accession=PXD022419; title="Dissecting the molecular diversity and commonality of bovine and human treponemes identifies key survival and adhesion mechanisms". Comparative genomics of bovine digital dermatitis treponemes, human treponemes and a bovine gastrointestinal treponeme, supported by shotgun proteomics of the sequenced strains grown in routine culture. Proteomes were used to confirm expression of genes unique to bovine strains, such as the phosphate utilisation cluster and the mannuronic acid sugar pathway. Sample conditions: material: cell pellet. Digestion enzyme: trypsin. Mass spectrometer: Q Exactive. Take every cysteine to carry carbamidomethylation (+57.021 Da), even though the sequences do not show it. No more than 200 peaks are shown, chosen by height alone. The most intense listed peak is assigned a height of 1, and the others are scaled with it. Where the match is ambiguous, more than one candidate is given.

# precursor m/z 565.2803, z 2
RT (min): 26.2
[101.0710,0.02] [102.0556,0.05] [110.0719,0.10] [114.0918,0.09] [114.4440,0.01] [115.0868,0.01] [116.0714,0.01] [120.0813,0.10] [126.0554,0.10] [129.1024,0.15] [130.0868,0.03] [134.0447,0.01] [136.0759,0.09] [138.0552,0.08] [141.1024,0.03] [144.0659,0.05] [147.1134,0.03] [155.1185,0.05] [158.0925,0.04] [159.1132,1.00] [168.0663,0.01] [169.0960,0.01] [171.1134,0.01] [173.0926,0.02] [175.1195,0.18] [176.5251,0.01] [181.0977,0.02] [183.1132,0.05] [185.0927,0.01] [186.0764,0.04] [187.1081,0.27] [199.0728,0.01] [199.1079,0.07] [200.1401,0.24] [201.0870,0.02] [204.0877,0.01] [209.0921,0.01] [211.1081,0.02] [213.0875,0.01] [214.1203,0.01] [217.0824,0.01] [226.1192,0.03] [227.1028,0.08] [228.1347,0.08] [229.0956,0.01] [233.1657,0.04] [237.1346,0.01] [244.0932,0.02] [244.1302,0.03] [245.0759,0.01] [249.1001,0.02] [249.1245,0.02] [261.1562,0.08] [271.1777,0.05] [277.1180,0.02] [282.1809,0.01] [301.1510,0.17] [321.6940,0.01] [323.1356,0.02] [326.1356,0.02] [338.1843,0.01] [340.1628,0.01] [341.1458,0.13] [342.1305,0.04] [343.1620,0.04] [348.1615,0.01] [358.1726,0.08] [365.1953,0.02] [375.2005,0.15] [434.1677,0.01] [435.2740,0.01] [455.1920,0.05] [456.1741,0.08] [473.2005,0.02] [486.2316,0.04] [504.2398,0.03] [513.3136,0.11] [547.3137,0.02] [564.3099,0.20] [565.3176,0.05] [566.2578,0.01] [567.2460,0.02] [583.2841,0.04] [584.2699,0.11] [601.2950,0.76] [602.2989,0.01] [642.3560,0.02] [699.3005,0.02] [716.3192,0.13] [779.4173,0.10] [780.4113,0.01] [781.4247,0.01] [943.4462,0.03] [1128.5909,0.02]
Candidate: SVNIDPENNK (confidence 99%)
Modified residues: none
Calculated monoisotopic mass: 1128.5411 Da
Mass error: +4.4 ppm
Matched intensity: 66%
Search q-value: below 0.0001
Measured neutral mass: 1128.546 Da
Peak labels:
a2 159.1132
y5 601.2950
b2 187.1081
int(NI-28) 200.1401
b3 301.1510
y1-18 129.1024
y3 375.2005
int(PEN) 341.1458
y6 716.3192
y5-17 584.2699
y3-17 358.1726
int(PE) 227.1028
int(NI) 228.1347
y2 261.1562
int(DPEN) 456.1741
int(PE-28) 199.1079
int(PENN) 455.1920
imm E 102.0556
y4-18 486.2316
y5-18 583.2841
int(NID) 343.1620
int(DPE) 342.1305
y4 504.2398
y2-17 244.1302
y1-17 130.0868
y1 147.1134
y8 943.4462
int(EN) 244.0932
y6-17 699.3005
int(PEN-18) 323.1356
int(DP-28) 185.0927
int(DP) 213.0875
y5+i 602.2989
int(PE-18) 209.0921
int(VN) 214.1203
int(NN) 229.0956
b2-18 169.0960